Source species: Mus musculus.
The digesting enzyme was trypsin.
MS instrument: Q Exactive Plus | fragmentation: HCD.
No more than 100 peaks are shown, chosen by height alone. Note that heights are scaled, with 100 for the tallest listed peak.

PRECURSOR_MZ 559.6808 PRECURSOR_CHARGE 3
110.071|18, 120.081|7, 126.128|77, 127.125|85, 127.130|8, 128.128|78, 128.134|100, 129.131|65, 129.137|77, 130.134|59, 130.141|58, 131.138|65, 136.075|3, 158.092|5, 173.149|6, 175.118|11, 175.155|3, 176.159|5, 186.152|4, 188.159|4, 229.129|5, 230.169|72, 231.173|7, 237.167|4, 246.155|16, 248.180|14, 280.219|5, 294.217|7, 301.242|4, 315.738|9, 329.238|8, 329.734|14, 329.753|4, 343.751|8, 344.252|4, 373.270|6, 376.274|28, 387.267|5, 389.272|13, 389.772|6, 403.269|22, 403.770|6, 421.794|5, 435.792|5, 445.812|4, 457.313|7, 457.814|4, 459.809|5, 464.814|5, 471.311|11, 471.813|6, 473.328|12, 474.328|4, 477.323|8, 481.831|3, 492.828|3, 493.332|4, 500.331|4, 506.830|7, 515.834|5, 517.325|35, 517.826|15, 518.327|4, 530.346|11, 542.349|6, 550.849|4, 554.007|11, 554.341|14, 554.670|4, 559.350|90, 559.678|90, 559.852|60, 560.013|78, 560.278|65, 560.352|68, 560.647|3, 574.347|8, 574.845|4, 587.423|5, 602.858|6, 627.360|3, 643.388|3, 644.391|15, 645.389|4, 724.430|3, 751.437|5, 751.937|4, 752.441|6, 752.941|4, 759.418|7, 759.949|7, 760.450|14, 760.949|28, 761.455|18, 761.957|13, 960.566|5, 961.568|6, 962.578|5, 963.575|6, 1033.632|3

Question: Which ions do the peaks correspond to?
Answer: 376.274 (y1 +K(tmt)), 473.328 (y2 +P), 237.167 (y2(2+)), 530.346 (y3 +G), 644.391 (y4 +N), 759.418 (y5 +D), 587.423 (b1 +(tmt)-K(tmt)), 294.217 (b1(2+)), 329.734 (b2(2+) +A), 403.269 (b3(2+) +F), 459.809 (b4(2+) +L), 1033.632 (b5 +D), 517.325 (b5(2+)), 574.347 (b6(2+) +N), 602.858 (b7(2+) +G), 627.360 (y4-17), 554.007 (parent-17(3+)), 559.678 (parent(3+)), 120.081 (Imm-F), 230.169 (intact tag), 126.128 (tag reporter), 127.125 (tag reporter), 127.130 (tag reporter), 128.128 (tag reporter), 128.134 (tag reporter), 129.131 (tag reporter), 129.137 (tag reporter), 130.134 (tag reporter), 130.141 (tag reporter), 131.138 (tag reporter), 231.173 (intact tag+i), 403.770 (b3(2+)+i), 474.328 (y2+i), 517.826 (b5(2+)+i), 518.327 (b5(2+)+2i), 554.341 (parent-17(3+)+i), 554.670 (parent-17(3+)+2i), 560.013 (parent(3+)+i), 560.352 (parent(3+)+2i), 574.845 (b6(2+)+i), 645.389 (y4+i)

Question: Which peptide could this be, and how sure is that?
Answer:
1. (tmt)-K(tmt)AFLDNGPK(tmt) (confident)

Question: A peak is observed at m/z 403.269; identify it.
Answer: It is b3(2+) at m/z 403.269: the first 3 residues (KAF), charge 2+.

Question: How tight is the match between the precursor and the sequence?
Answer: The theoretical m/z is 559.6816, which gives an error of -1.4 ppm.